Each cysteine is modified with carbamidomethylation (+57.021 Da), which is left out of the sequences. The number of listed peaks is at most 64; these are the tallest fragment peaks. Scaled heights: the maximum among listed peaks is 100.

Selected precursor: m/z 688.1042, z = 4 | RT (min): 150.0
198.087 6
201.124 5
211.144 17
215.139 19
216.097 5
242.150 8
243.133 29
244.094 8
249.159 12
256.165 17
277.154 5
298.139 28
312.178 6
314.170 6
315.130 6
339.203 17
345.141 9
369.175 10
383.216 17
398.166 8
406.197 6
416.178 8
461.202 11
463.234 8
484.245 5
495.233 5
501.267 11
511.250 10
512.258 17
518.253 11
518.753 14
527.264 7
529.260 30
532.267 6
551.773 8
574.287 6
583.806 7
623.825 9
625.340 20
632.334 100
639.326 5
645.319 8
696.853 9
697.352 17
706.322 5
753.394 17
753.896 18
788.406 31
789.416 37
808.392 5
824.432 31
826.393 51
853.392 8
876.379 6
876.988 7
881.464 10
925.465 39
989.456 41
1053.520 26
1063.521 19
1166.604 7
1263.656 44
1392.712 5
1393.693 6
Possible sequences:
#1 TNQ(+0.98)AIPAEYLAALEPIQHYLEAHR	fair, 70%
#2 TN(+0.98)QAIPAEYLAALEPIQHYLEAHR	speculative, 25%
From protein: Nuclear transport factor 2 family protein (Rmet_5654, Q1LBG3); Organism: Cupriavidus metallidurans; Neutral mass: 2748.388 Da
Peak labels, taking the likeliest candidate: 312.178 y_2, 383.216 y_3, 512.258 y_4, 625.340 y_5, 788.406 y_6, 925.465 y_7, 463.234 y_7²⁺, 1053.520 y_8, 527.264 y_8²⁺, 1166.604 y_9, 583.806 y_9²⁺, 1263.656 y_10, 632.334 y_10²⁺, 1392.712 y_11, 696.853 y_11²⁺, 753.394 y_12²⁺, 824.432 y_14²⁺, 216.097 b_2, 345.141 b_3, 416.178 b_4, 529.260 b_5, 697.352 b_7, 826.393 b_8, 989.456 b_9, 495.233 y_4-NH3, 518.253 y_8-H2O²⁺, 518.753 y_8-NH3²⁺, 623.825 y_10-NH3²⁺, 198.087 b_2-H2O, 398.166 b_4-H2O, 511.250 b_5-H2O, 808.392 b_8-H2O, 501.267 a_5, 211.144 IP internal, 215.139 LE-CO internal, 242.150 IQ internal, 243.133 LE internal, 244.094 NQ(+0.98) internal, 249.159 YL-CO internal, 256.165 LAA internal, 277.154 YL internal, 298.139 PAE internal, 314.170 Q(+0.98)AI internal, 315.130 NQ(+0.98)A internal, 339.203 PIQ internal, 406.197 EYL internal, 461.202 PAEY internal, 574.287 PAEYL internal, 639.326 PIQHY internal, 645.319 PAEYLA internal, 753.896 y_12²⁺ isotope

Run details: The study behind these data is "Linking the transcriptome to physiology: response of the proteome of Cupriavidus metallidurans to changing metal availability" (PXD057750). The sample was sourced from Cupriavidus metallidurans CH34. The sample: medium: Tris-buffered mineral salt medium with sodium gluconate. Cleaved with trypsin. The mass spectrometer used was Orbitrap Exploris 480, with HCD as the fragmentation method.